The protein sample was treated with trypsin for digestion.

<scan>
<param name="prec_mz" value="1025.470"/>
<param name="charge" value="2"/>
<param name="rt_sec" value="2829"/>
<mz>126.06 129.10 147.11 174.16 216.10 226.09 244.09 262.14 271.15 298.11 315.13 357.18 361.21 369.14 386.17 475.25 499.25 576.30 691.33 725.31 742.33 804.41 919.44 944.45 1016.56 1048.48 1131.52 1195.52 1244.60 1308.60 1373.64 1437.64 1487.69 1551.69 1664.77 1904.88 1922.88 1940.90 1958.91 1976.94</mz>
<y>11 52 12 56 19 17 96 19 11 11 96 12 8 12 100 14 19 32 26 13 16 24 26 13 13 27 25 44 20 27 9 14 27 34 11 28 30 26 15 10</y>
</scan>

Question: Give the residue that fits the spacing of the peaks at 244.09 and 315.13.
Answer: The gap amounts to 71.04; the matching residue is alanine (A) at residue mass 71.04.

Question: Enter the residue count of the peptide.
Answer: It has 18 residues.

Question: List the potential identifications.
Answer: {"NEAAINEIM(+15.99)EDLDTNVDK": 0.99}

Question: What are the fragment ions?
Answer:
129.10	y1-H2O
216.10	a2
244.09	b2
262.14	y2
315.13	b3
357.18	internal INE
361.21	y3
369.14	b4-NH3
386.17	b4
475.25	y4
499.25	b5
576.30	y5
691.33	y6
725.31	b7-NH3
742.33	b7
804.41	y7
919.44	y8
1048.48	y9
1131.52	y10-CH4SO
1195.52	y10
1244.60	y11-CH4SO
1308.60	y11
1373.64	y12-CH4SO
1437.64	y12
1487.69	y13-CH4SO
1551.69	y13
1664.77	y14

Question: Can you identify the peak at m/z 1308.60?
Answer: The annotation at m/z 1308.60 is y11, which stands for the last 11 residues (IMEDLDTNVDK), charge 1+.

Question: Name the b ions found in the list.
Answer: b2, b3, b4, b5 and b7.

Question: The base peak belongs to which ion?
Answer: The ion at m/z 386.17 is b4, corresponding to the first 4 residues (NEAA), charge 1+.

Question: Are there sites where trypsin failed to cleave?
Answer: Zero missed sites.